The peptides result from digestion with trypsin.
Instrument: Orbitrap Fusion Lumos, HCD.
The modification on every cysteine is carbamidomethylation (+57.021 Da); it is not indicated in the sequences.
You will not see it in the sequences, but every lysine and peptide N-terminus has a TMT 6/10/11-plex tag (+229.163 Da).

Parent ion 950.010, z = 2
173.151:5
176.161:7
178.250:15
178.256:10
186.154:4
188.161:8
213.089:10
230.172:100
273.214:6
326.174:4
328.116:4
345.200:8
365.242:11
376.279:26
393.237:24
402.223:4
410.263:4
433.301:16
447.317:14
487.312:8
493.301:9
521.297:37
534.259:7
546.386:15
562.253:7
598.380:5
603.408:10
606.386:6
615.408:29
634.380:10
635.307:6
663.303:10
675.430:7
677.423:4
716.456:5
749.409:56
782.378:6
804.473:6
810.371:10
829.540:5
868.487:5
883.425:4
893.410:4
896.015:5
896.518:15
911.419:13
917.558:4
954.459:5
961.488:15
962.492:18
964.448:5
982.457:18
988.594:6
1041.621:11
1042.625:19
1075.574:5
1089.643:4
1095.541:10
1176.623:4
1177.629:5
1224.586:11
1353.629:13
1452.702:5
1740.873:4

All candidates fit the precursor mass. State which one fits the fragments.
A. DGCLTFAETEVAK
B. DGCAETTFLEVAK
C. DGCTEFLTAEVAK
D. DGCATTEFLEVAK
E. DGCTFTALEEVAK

E, sequence DGCTFTALEEVAK. b and y ions with a match: 11 for A, 11 for B, 12 for C, 11 for D and 19 for E.

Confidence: confident
Fragment ions: intact tag (230.172) | b1 (345.200) | y1 (376.279) | b2 (402.223) | y2 (447.317) | a3 (534.259) | y3 (546.386) | b3 (562.253) | a4 (635.307) | b4 (663.303) | y4 (675.430) | a5 (782.378) | y5 (804.473) | b5 (810.371) | a6 (883.425) | b6-H2O (893.410) | b6 (911.419) | y6 (917.558) | a7 (954.459) | b7-H2O (964.448) | b7 (982.457) | y7 (988.594) | y8 (1089.643) | b8 (1095.541) | b9 (1224.586) | b10 (1353.629) | b11 (1452.702)